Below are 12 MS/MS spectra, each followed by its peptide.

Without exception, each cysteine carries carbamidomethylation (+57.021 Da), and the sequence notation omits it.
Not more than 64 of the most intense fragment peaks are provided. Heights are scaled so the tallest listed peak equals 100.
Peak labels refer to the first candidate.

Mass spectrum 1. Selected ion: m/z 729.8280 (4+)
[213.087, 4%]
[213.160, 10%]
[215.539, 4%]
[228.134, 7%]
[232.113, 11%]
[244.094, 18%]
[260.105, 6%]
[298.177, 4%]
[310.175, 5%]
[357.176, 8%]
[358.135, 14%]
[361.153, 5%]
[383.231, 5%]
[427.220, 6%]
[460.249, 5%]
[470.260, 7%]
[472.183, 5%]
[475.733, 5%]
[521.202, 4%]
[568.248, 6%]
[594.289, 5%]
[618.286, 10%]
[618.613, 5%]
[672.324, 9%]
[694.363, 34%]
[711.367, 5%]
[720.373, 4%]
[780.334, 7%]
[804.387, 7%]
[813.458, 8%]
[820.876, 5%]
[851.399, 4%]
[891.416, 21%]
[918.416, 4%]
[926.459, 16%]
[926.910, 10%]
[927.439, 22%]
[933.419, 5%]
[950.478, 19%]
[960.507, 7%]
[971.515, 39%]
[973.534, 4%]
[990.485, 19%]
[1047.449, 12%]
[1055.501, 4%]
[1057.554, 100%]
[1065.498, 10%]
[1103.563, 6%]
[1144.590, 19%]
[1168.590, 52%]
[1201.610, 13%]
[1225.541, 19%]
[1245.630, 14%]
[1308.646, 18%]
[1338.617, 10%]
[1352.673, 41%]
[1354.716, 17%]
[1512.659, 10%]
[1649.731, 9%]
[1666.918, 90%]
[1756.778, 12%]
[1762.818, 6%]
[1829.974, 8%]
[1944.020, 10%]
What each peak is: y(4)+ at 460.249, b(5)+ at 568.248, y(17)+++ at 618.286, y(6)+ at 694.363, b(7)+ at 780.334, y(15)++ at 820.876, y(17)-NH3++ at 918.416, y(17)++ at 926.910, b(9)-NH3+ at 933.419, y(9)+ at 950.478, b(10)-NH3+ at 1047.449, y(10)+ at 1065.498, y(11)+ at 1225.541, y(12)+ at 1338.617
Match: QSHQSPDVANPDSSQLCDGAQPHGIDR, 0.90
Bonds covered: 10 of 26
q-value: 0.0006
From protein: Vitamin D-binding protein (gc, A0A0R4ITN2)
Residues: 317-343

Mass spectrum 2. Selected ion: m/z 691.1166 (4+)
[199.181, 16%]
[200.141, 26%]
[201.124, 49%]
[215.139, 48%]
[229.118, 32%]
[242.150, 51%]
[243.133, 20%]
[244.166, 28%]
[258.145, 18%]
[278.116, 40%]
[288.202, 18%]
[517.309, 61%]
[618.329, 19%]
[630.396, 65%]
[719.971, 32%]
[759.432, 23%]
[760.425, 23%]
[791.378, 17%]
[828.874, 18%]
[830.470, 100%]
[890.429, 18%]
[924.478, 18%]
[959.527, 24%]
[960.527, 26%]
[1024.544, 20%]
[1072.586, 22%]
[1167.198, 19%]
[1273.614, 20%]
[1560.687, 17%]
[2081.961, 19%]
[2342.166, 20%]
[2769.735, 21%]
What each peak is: b(2)+ at 278.116, y(2)+ at 288.202, y(4)+ at 517.309, y(5)+ at 630.396, y(6)+ at 759.432, y(7)+ at 830.470, y(8)+ at 959.527, y(8)+ isotope at 960.527, y(9)+ at 1072.586
Match: YNMEIENLNTIILQLEAELTQLR, 0.90
Bonds covered: 8 of 22
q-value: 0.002

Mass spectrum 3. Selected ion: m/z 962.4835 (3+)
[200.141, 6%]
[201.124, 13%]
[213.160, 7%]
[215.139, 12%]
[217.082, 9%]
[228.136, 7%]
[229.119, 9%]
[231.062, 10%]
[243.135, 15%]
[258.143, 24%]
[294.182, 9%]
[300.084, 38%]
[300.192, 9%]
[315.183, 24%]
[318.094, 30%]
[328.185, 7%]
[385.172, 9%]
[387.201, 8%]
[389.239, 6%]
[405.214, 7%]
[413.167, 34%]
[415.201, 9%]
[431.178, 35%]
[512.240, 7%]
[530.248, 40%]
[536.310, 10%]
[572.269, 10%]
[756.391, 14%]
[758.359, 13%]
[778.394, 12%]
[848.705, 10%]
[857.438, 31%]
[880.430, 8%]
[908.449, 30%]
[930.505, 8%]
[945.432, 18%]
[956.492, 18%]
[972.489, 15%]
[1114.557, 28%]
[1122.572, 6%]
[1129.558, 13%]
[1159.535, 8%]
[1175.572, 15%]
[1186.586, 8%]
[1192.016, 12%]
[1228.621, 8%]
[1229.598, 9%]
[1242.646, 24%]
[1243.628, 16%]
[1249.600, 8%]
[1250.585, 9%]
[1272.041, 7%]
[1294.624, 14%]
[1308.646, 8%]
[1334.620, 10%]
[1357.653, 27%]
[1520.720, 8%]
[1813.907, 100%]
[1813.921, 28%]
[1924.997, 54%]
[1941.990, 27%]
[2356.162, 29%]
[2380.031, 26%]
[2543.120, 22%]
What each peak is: b(2)+ at 231.062, y(2)-H2O+ at 258.143, internal PPV at 294.182, b(3)-H2O+ at 300.084, internal SLV at 300.192, b(3)+ at 318.094, internal VVE at 328.185, y(3)+ at 389.239, b(4)-H2O+ at 413.167, internal VEW at 415.201, b(4)+ at 431.178, b(5)-H2O+ at 512.240, b(5)+ at 530.248, y(4)+ at 536.310, y(6)+ at 756.391, b(7)+ at 758.359, y(7)+ at 857.438, y(8)+ at 956.492, y(12)+ at 1242.646, b(11)-NH3+ at 1249.600
Match: DDSLVVEWKPPVYNGASAVTGYFIEK at M+1, 0.90
Bonds covered: 11 of 25

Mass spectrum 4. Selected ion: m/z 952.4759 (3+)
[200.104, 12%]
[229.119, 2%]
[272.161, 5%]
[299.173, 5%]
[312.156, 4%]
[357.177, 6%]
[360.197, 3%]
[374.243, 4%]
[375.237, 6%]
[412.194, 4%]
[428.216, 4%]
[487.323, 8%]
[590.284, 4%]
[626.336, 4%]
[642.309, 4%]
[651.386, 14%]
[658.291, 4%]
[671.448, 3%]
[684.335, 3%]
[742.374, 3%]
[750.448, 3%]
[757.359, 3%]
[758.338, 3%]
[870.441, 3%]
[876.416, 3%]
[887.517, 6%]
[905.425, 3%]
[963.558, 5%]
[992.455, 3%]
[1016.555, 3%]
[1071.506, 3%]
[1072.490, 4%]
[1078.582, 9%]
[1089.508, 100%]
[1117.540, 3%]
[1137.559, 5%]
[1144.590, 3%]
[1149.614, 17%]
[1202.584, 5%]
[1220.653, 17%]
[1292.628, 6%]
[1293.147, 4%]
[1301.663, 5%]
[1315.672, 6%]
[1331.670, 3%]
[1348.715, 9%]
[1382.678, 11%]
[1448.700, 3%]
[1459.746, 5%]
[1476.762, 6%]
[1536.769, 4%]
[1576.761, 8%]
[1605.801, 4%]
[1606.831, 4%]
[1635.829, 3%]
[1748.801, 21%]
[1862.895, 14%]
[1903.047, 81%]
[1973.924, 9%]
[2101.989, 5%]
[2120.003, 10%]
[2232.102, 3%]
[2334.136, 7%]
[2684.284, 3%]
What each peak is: b(3)+ at 272.161, internal PVD at 312.156, internal QEV at 357.177, internal M(ox)VI at 360.197, y(5)+ at 590.284, internal PGQEVM(ox) at 658.291, y(8)+ at 905.425, y(9)+ at 992.455, y(10)-H2O+ at 1071.506, y(10)-NH3+ at 1072.490, y(10)+ at 1089.508, y(11)+ at 1202.584, y(23)++ at 1292.628, y(12)+ at 1301.663, y(13)+ at 1448.700, b(14)-H2O+ at 1536.769, b(15)-H2O+ at 1635.829
Match: VATPVDWKPGQEVM(ox)VIPSLSDEEANK, 0.90
Bonds covered: 8 of 25
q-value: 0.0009
From protein: Peroxiredoxin-6 (prdx6, Q6PBK9)
Residues: 174-199

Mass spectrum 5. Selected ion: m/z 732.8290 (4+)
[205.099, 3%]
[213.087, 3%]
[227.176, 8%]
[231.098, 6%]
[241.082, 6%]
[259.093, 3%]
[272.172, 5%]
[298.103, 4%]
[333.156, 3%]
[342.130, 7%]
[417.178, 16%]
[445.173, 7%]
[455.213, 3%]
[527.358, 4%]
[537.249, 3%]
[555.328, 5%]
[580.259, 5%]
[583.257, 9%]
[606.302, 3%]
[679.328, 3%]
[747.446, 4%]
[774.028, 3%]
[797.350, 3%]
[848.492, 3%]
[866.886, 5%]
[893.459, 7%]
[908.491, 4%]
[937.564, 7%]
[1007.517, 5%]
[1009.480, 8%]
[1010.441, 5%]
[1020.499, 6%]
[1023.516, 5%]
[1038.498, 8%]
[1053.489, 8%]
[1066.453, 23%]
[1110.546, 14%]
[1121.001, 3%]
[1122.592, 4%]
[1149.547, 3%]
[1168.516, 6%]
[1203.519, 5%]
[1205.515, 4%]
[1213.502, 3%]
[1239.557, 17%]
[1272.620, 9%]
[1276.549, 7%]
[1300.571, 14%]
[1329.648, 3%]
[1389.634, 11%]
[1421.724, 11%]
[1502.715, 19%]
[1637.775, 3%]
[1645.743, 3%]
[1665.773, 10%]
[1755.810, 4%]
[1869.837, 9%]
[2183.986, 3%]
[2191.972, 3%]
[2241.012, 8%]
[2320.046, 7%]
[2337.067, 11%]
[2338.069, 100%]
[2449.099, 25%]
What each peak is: internal GF at 205.099, internal PD at 213.087, a(2)+ at 231.098, b(2)-H2O+ at 241.082, b(2)+ at 259.093, b(3)-H2O+ at 298.103, internal GFQ at 333.156, b(4)-H2O+ at 445.173, y(4)+ at 583.257, y(6)+ at 797.350, y(15)++ at 866.886, y(9)+ at 1066.453, y(21)++ at 1121.001, y(10)+ at 1203.519, y(11)+ at 1300.571, y(14)+ at 1645.743, y(16)+ at 1869.837, y(20)+ at 2183.986, y(21)+ at 2241.012, y(22)-H2O+ at 2320.046, y(22)+ at 2338.069, y(23)-NH3+ at 2449.099
Match: EEGFQPGGGSLHSIMTPHGPDVDCFEK, 0.90
Bonds covered: 12 of 26
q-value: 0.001
From protein: Homogentisate 1,2-dioxygenase (hgd, Q6P2V4)
Residues: 354-380

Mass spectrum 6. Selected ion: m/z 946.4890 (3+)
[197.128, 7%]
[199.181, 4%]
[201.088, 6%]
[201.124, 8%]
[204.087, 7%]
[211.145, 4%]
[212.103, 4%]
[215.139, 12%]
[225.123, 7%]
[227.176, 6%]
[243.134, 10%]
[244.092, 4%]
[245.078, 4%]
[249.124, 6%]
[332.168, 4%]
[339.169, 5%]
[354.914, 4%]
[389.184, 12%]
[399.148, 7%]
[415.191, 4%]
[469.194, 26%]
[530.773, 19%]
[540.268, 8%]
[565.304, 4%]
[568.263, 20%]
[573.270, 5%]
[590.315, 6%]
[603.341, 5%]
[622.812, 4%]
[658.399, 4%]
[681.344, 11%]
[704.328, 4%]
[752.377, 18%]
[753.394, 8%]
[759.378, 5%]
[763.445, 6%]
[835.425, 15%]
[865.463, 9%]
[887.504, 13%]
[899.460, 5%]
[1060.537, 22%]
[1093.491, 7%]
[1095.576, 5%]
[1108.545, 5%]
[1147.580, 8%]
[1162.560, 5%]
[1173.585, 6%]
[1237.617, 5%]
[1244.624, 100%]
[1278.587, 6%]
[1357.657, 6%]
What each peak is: a(2)+ at 197.128, internal LL-CO at 199.181, internal VT at 201.124, internal LP at 211.145, internal TL at 215.139, b(2)+ at 225.123, internal LL at 227.176, internal LE at 243.134, internal ED at 245.078, b(4)+ at 469.194, y(11)++ at 530.773, a(5)+ at 540.268, b(5)+ at 568.263, y(6)+ at 590.315, y(13)++ at 622.812, b(6)+ at 681.344, b(7)+ at 752.377, y(15)++ at 759.378, y(9)+ at 835.425, b(8)+ at 865.463, y(11)+ at 1060.537, y(12)+ at 1147.580, y(13)+ at 1244.624
Match: (pyro)-QLEDVLALQTLLCLPSPQGSTGSAVTR, 0.90
Bonds covered: 12 of 26
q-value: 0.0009
From protein: Rab3 GTPase-activating protein non-catalytic subunit isoform X1 (rab3gap2, A0A8M6YTS4)
Residues: 868-894

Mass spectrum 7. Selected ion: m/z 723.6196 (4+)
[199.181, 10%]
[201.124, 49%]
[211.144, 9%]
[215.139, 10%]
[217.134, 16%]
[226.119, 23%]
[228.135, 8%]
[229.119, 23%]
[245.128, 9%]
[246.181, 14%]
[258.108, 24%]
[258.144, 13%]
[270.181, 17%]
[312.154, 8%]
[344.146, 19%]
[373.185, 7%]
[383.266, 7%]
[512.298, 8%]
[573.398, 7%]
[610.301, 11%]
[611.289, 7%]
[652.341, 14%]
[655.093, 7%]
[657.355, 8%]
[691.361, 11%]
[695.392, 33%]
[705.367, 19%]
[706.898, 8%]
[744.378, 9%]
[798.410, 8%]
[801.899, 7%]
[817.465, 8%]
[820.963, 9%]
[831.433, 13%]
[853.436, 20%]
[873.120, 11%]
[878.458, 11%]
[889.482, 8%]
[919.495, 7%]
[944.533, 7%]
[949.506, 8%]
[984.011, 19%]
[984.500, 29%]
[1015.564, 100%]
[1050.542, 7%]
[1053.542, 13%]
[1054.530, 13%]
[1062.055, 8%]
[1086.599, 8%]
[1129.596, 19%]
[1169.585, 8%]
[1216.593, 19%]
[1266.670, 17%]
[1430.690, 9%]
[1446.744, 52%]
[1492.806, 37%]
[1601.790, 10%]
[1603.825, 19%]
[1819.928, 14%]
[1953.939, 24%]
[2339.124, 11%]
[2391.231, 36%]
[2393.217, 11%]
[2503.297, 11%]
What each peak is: y(2)+ at 246.181, b(3)-H2O+ at 258.108, y(5)+ at 573.398, y(7)+ at 817.465, y(9)+ at 1015.564, y(11)+ at 1266.670, y(20)+ at 2391.231
Match: STSPQWDEALHFLIHNPTEDTLIVK, 0.90
Bonds covered: 6 of 24
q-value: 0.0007
From protein: Extended synaptotagmin-1 isoform X1 (esyt1a, A0A8N7T801)
Residues: 828-852

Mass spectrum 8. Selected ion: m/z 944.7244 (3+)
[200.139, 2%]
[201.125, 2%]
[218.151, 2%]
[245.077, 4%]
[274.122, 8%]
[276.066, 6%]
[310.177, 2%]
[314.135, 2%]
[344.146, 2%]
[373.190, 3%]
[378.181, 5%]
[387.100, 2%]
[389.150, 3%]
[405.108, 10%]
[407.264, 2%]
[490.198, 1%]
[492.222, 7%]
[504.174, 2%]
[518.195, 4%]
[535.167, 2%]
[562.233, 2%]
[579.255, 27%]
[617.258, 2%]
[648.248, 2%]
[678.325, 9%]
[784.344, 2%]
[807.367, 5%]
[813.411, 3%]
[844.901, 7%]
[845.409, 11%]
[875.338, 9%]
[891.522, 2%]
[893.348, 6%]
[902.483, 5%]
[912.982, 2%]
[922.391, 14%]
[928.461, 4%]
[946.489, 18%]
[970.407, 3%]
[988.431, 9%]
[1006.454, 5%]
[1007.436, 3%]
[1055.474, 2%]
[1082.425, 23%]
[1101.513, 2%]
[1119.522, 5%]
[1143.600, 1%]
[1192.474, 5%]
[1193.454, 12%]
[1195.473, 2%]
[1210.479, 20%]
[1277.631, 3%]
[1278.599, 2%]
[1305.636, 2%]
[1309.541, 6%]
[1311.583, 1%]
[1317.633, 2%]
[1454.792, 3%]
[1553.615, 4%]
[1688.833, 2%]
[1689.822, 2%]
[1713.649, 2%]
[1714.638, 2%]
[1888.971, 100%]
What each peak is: y(2)-H2O+ at 200.139, y(2)-NH3+ at 201.125, y(2)+ at 218.151, internal DE at 245.077, b(2)+ at 274.122, internal CD at 276.066, internal DEV at 344.146, b(3)+ at 373.190, y(3)+ at 378.181, internal CDE-H2O at 387.100, internal LCD at 389.150, internal CDE at 405.108, y(4)+ at 492.222, internal CDEV at 504.174, internal LCDE at 518.195, internal CVCD at 535.167, y(5)-NH3+ at 562.233, y(5)+ at 579.255, b(5)+ at 648.248, y(6)+ at 678.325, y(7)+ at 807.367, b(8)-H2O+ at 875.338, b(8)+ at 893.348, y(8)+ at 922.391, y(16)++ at 970.407, b(9)-H2O+ at 988.431, y(9)+ at 1082.425, b(10)-H2O+ at 1101.513, b(10)+ at 1119.522, y(10)-H2O+ at 1192.474, y(10)-NH3+ at 1193.454, y(10)+ at 1210.479, y(11)+ at 1309.541, y(13)+ at 1553.615, y(14)+ at 1713.649, y(14)+ isotope at 1714.638
Match: ICVCDSGTILCDEVQCDEVSNCAK, 0.99
Bonds covered: 16 of 23
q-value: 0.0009
From protein: Collagen, type V, alpha 2a precursor (col5a2a, A0A8M1NTE7)
Residues: 56-79

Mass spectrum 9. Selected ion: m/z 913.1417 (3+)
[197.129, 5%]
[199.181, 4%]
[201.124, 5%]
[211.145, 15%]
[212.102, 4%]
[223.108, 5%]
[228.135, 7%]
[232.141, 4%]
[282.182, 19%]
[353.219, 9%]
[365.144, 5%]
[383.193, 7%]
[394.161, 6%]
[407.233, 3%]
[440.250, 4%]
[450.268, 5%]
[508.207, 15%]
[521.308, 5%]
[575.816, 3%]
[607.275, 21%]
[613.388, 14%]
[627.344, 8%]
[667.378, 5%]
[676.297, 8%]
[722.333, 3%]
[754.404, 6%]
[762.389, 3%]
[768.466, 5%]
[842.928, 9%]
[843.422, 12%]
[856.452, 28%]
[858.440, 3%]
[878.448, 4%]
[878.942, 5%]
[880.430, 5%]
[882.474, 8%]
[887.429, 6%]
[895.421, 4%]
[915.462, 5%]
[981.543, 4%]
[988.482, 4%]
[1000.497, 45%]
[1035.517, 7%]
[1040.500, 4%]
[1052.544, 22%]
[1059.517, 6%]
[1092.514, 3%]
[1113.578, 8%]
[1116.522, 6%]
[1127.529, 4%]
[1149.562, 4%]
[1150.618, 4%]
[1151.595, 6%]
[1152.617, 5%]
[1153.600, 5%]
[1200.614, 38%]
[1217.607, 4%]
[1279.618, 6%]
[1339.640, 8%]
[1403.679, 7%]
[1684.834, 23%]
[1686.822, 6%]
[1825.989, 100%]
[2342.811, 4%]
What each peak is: b(2)+ at 211.145, b(3)+ at 282.182, b(4)+ at 353.219, y(3)+ at 407.233, b(5)+ at 440.250, b(6)-H2O+ at 521.308, b(7)+ at 667.378, b(8)+ at 754.404, y(15)++ at 842.928, y(15)++ isotope at 843.422, y(16)++ at 878.448, y(16)++ isotope at 878.942, b(9)+ at 882.474, y(7)+ at 887.429, b(10)+ at 981.543, y(8)+ at 988.482, y(19)++ at 1035.517, y(9)-CH4SO+ at 1052.544, y(9)+ at 1116.522, y(12)+ at 1403.679, y(15)+ at 1684.834
Match: PLAASVQSQVAPLAGMVQTHVEDM(ox)IK at M+1, 0.90
Bonds covered: 14 of 25

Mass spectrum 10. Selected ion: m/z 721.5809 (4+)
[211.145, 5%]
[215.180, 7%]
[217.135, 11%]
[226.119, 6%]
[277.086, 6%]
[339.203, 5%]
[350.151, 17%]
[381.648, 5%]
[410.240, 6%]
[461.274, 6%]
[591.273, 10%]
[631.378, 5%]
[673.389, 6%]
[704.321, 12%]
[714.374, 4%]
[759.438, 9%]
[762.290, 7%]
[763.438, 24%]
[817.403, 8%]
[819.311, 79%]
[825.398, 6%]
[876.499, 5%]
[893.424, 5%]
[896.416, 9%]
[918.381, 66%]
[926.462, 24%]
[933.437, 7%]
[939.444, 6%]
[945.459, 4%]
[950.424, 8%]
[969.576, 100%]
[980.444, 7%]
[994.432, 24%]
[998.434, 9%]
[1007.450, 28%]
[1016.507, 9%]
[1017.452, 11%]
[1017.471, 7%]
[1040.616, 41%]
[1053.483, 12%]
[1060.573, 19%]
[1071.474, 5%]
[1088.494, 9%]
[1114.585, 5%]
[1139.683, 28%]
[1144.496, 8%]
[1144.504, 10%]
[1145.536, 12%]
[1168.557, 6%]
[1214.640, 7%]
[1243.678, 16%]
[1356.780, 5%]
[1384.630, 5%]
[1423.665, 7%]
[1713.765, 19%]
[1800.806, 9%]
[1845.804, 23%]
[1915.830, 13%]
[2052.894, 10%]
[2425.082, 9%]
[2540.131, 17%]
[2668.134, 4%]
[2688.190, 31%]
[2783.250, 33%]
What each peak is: y(6)+ at 591.273, y(26)+++ at 896.416, y(9)+ at 950.424, y(10)+ at 1007.450, y(11)+ at 1144.504, y(17)+ at 1713.765, y(18)+ at 1800.806, y(19)+ at 1915.830, y(20)+ at 2052.894, y(24)+ at 2425.082, y(25)+ at 2540.131
Match: VPFDASTLHDSPAMAAQHGMIDSGNGEK, 0.90
Bonds covered: 11 of 27
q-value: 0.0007
From protein: Gelsolin (gsna, A0A8M9P366)
Residues: 368-395

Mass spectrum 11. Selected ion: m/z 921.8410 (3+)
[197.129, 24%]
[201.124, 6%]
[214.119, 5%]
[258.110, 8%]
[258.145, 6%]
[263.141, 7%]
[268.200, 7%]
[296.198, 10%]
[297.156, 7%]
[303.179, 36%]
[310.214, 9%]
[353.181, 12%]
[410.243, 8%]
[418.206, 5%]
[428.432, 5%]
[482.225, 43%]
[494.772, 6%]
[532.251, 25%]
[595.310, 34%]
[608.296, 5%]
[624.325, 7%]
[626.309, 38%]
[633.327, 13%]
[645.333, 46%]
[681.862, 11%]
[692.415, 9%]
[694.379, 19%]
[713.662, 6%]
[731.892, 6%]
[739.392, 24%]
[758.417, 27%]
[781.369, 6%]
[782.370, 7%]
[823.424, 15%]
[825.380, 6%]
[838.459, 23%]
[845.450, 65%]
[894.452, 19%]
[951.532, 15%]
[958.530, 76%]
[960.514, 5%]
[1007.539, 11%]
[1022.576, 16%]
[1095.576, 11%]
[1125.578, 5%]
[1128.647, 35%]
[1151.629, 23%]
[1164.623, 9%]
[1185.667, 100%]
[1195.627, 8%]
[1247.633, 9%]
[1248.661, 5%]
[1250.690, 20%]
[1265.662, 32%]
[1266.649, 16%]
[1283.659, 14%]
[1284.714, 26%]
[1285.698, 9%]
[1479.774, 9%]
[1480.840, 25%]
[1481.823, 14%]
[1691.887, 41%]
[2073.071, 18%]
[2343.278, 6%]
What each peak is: b(2)+ at 197.129, internal LS at 201.124, internal VGG at 214.119, y(4)-NH3++ at 258.110, internal PVV at 296.198, y(2)+ at 303.179, b(3)+ at 310.214, internal PVVGG at 410.243, y(3)+ at 418.206, y(4)+ at 532.251, y(5)+ at 645.333, b(6)+ at 692.415, y(6)+ at 758.417, y(7)+ at 845.450, y(8)+ at 958.530, b(11)+ at 1095.576, y(10)+ at 1128.647, b(12)-H2O+ at 1164.623, y(11)+ at 1185.667, b(13)-H2O+ at 1265.662, b(13)+ at 1283.659, y(12)+ at 1284.714, b(15)+ at 1479.774, y(14)+ at 1480.840
Match: VPIPWVSGTSASTPVVGGILSLINDQR, 0.99
Bonds covered: 15 of 26
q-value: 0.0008
From protein: Tripeptidyl-peptidase 1 (tpp1, F8W2M8)
Residues: 461-487

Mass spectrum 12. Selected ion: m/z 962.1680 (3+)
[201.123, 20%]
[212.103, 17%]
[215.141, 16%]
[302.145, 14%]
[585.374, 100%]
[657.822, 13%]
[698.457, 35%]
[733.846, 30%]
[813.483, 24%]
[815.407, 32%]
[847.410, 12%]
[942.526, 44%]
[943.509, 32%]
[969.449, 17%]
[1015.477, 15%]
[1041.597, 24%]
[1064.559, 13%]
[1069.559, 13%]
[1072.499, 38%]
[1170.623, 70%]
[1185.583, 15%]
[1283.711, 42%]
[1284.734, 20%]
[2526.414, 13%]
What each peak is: internal SL at 201.123, y(5)+ at 585.374, y(6)+ at 698.457, y(7)+ at 813.483, b(8)+ at 815.407, y(8)+ at 942.526, b(10)+ at 1015.477, y(9)+ at 1041.597, b(11)+ at 1072.499, y(10)+ at 1170.623, b(12)+ at 1185.583, y(11)+ at 1283.711
Match: APLNYGQAAEGLETSVIEVEDIPSLLR, 0.90
Bonds covered: 11 of 26
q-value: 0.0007
From protein: Rho GTPase-activating protein 45 isoform X1 (arhgap45a, A0A8M1QL19)
Residues: 108-134

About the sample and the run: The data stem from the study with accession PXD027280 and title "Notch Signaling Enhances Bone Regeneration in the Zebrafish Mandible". Sample from Danio rerio. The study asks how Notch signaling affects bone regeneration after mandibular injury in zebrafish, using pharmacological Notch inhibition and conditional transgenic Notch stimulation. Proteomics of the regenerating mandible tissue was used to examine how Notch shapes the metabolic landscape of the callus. The digestion used trypsin. Instrument for these spectra: Q Exactive HF. Peaks come from MaxQuant's processed lists, in which most multiply charged fragments are given as 1+.